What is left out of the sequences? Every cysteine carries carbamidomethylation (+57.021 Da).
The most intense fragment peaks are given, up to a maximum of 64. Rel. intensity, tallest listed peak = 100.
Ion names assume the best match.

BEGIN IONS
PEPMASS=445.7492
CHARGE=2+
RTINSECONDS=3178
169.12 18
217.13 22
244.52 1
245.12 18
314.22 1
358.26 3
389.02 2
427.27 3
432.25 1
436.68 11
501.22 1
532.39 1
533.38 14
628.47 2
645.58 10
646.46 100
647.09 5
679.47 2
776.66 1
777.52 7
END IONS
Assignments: y3 +NYK(+8.01) at 432.25 | y4 +T at 533.38 | y5 +L at 646.46 | y6 +M at 777.52 | b2 +LM at 245.12 | b3 +L at 358.26 | a2 at 217.13 | precursor-H2O²⁺ at 436.68
Rank 1: LMLTNYK(+8.01)
Probability correct: 0.99
PTMs: a heavy SILAC label on K7 | Chemical formula: C34[13C]6H67N7[15N]2O11S | Monoisotopic mass: 889.4823 Da | Precursor mass error: +1.8 ppm | Share of listed intensity explained: 79% | Cleavages seen: 4 of 6 | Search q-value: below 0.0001 | Protein: Uncharacterized protein (NWMN_0677, A0A0H3K7H0) | Protein's organism: Staphylococcus aureus

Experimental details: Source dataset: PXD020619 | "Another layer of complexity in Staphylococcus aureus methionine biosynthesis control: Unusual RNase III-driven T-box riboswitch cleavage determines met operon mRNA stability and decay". Taxon: Staphylococcus aureus subsp. aureus str. Newman. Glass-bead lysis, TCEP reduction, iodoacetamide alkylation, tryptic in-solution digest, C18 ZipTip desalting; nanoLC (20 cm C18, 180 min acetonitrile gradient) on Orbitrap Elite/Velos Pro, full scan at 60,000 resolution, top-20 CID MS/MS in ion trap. The peptides result from digestion with trypsin. Fragmentation = CID. Expect fragment mass errors of up to 0.5 m/z.